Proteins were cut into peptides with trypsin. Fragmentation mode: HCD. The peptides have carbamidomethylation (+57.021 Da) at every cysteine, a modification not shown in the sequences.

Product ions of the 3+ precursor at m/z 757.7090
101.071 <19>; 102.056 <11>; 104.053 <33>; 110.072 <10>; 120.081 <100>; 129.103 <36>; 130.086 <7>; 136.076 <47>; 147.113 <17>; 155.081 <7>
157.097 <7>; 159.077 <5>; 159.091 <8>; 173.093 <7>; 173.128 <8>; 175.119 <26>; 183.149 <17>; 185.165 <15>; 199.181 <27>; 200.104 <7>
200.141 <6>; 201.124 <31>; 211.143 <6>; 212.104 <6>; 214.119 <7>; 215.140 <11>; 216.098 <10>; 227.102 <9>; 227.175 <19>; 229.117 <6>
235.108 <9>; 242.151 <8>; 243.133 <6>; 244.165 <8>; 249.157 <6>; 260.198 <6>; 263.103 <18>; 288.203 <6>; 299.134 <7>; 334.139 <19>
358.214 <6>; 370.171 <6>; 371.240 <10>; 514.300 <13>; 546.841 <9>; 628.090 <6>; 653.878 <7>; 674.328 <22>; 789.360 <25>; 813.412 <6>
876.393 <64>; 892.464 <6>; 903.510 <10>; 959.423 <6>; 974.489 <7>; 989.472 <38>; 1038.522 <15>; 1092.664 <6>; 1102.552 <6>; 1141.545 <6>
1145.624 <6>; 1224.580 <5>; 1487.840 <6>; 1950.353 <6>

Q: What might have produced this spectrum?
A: FDALITTFEMILSDCPELR, 0.99

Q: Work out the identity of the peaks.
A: immonium E 102.056, immonium M 104.053, immonium F 120.081, int LS-CO 173.128, y1 175.119, int LI-CO 199.181, int LS 201.124, int IT 215.140, int PE 227.102, int LI 227.175, a2 235.108, int EL 243.133, b2 263.103, y2 288.203, b3 334.139, int MIL 358.214, y4 514.300, y5 674.328, y6 789.360, y7 876.393, y8 989.472, b9 1038.522, y9 1102.552

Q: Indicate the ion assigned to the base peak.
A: The m/z 120.081 peak is immonium F, meaning the immonium ion of phenylalanine.

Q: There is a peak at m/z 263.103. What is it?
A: Assignment for m/z 263.103: b2, i.e. the first 2 residues (FD), charge 1+.